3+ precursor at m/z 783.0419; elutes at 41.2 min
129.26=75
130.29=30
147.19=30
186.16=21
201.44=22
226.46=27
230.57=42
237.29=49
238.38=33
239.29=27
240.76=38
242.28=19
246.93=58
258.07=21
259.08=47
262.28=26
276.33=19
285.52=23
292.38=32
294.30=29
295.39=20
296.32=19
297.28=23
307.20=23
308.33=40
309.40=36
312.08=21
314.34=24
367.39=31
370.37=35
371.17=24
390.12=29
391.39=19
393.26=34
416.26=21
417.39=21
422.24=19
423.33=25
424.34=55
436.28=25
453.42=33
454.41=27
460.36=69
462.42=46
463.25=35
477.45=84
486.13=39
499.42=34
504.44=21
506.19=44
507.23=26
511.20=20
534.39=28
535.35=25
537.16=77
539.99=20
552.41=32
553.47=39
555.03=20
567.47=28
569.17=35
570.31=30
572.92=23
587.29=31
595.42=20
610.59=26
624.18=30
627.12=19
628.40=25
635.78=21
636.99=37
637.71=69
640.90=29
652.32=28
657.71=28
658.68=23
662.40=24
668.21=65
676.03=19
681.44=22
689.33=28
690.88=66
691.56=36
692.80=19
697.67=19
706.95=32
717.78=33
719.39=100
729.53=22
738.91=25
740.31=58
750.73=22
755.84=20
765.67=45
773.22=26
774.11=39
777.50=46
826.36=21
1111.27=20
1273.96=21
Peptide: QEEEAAQQGPAVVSPASDYKDK
Match confidence: 99%
Could also be: -
Elemental formula: C99H155N27O39
Bond coverage: 11 of 21
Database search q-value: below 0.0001
Protein: Sperm-associated antigen 7 (Spag7, Q7TNE3)
Residues: 145-166
Taxon: Mus musculus
Order not fixed by the main ion series: Q1-E2, E3-A5, A6-Q8, P10-S14, A16-S17
Labelled peaks:
147.19 y1
262.28 y2
390.12 y3
553.47 y4
668.21 y5
826.36 y7
462.42 y8++
689.33 y13++
717.78 y14++
697.67 y20+++
258.07 b2
587.29 b5

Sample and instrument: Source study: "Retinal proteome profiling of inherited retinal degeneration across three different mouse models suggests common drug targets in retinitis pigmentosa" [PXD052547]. Material from Mus musculus was analysed. The study profiles the retinal proteome of three inherited retinal degeneration mouse models (rd10, RhoP23H/WT and Rpe65 knockout) against age- and sex-matched wild-type mice to find shared disease pathways and drug targets in retinitis pigmentosa. Cohorts were raised at two institutions and measured in three facilities with data-dependent or data-independent acquisition. The runs here are P23H heterozygous retinas from one data-dependent acquisition cohort. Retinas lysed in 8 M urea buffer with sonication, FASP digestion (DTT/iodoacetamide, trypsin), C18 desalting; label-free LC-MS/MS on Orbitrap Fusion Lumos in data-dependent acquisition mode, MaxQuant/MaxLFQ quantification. Sample conditions: material: retina; genotype: RhoP23H/WT heterozygous; health: retinitis pigmentosa model (autosomal dominant). Digestion: trypsin. Spectra were recorded on Orbitrap Fusion Lumos using HCD fragmentation. MS2 resolution: low (0.5 m/z tolerance).